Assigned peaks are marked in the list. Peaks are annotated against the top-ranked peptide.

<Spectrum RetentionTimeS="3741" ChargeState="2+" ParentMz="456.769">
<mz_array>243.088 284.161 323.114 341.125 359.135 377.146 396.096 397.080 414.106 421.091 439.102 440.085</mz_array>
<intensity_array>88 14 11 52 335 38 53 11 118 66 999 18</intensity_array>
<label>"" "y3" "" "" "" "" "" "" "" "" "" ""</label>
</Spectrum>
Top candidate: APLPHLPPA (prob. 0.60)
Precursor neutral mass: 911.523 Da

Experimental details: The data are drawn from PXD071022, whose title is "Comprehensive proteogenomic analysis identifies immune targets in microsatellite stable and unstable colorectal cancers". The sample under study is from Homo sapiens. Conditions of this sample: material: primary tumor tissue (colon); clinical group: colorectal adenocarcinoma; extract: HLA class I peptides (W6/32 immunoprecipitation). Was there a digestion step? No, the peptides were measured without protease treatment. Analysis was carried out on Orbitrap Ascend.